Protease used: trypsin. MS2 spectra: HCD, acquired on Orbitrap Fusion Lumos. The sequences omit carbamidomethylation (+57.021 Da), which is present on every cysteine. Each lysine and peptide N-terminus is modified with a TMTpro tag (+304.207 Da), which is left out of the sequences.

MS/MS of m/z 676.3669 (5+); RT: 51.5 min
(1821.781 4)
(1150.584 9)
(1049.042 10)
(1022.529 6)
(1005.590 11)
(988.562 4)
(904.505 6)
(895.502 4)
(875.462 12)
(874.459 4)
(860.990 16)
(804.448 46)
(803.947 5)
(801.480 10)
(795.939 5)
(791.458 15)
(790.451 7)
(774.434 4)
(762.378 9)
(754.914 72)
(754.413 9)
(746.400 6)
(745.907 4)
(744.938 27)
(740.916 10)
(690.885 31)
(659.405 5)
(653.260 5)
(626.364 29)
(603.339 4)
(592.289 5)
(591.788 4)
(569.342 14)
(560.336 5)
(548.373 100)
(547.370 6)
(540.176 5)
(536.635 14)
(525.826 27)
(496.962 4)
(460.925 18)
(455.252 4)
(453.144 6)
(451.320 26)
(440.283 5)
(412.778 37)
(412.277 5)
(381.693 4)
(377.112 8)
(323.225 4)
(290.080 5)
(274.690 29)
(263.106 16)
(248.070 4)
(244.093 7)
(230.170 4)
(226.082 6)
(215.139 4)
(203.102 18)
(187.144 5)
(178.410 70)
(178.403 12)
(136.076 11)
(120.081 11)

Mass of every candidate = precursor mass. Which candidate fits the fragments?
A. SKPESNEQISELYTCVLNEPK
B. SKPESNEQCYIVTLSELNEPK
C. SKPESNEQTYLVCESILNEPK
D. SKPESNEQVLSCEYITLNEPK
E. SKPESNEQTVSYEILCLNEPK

D
Series b and y, matched ions: 10 for A, 11 for B, 10 for C, 15 for D and 10 for E.

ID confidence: 0.99
Annotated peaks: 136.08 Y immonium; 187.14 int(IT-CO); 215.14 int(IT); 226.08 int(NE-H2O); 244.09 int(NE); 248.07 int(SC); 274.69 y2^2; 290.08 int(CE); 377.11 int(SCE); 412.78 b2^2; 451.32 y1; 453.14 int(CEY); 525.83 b4^2; 540.18 int(SCEY); 548.37 y2; 560.34 b5-H2O^2; 569.34 b5^2; 626.36 b6^2; 659.41 y3-H2O; 690.89 b7^2; 745.91 b8-H2O^2; 746.40 b8-NH3^2; 754.91 b8^2; 774.43 y4-NH3; 791.46 y4; 795.94 b9-NH3^2; 804.45 b9^2; 860.99 b10^2; 895.50 b11-H2O^2; 904.51 b11^2; 988.56 y6-NH3; 1005.59 y6; 1049.04 b13^2